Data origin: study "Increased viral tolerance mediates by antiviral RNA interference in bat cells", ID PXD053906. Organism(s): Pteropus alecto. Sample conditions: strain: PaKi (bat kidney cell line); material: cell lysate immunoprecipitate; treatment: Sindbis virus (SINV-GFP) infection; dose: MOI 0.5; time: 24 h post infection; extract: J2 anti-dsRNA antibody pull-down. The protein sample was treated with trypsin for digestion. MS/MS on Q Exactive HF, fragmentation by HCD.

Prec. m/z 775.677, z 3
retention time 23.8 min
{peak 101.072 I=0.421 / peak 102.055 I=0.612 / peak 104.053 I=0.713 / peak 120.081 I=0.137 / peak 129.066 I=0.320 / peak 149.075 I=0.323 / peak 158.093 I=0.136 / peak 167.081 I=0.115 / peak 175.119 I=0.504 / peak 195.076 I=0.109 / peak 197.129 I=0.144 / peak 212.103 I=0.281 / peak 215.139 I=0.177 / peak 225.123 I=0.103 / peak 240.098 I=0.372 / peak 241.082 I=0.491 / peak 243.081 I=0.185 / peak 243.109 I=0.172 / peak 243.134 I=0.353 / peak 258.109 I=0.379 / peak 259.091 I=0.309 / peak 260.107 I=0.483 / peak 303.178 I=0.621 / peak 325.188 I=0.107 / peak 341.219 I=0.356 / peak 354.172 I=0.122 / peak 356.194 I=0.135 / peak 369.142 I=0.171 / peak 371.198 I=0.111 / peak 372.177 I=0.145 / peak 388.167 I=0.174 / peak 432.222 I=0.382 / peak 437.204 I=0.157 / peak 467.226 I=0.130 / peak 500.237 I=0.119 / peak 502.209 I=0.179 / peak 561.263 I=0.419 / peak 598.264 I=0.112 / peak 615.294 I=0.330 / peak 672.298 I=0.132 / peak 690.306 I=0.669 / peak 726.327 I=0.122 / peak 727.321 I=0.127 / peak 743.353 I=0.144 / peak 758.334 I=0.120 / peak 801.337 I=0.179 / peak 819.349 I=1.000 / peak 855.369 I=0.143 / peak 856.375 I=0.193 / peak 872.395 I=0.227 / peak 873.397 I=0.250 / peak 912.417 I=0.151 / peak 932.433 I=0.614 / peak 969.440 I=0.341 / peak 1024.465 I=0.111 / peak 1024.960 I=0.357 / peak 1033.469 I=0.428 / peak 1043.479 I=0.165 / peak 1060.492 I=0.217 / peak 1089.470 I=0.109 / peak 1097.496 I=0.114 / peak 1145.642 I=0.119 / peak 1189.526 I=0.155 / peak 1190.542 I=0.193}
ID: MQQNIQELEEQLEEEEGAR + a sodium ion in place of a proton (+21.982 Da) (site open), 90%
Protein: Myosin-9 (PAL_GLEAN10015410, L5KG11)
Taxon: Pteropus alecto
Explained peaks: 819.35 y(7) | 104.05 imm(M) | 690.31 y(6) | 303.18 y(3) | 932.43 y(8) | 102.06 imm(E) | 175.12 y(1) | 241.08 internal EE-H2O | 260.11 b(2) | 1033.47 y(17)^2+ | 101.07 imm(Q) | 561.26 y(5) | 432.22 y(4) | 258.11 internal QE | 240.10 internal QE-H2O | 1024.96 y(17)-NH3^2+ | 243.13 internal EL | 969.44 y(16)^2+ | 615.29 b(5) | 129.07 internal GA | 259.09 internal EE | 873.40 b(7) isotope | 872.40 b(7) | 1060.49 y(9) | 243.08 b(2)-NH3 | 801.34 y(7)-H2O | 502.21 b(4) | 215.14 internal EL-CO | 388.17 b(3) | 243.11 internal QN | 1189.53 y(10) | 912.42 y(15)^2+ | 372.18 internal LEE | 743.35 b(6) | 855.37 b(7)-NH3 | 158.09 y(1)-NH3 | 356.19 internal QNI | 672.30 y(6)-H2O | 727.32 y(12)^2+ | 726.33 b(6)-NH3 | 500.24 internal EQLE | 1097.50 y(18)^2+ | 598.26 b(5)-NH3 | 1024.47 y(17)-H2O^2+ | 225.12 internal EL-H2O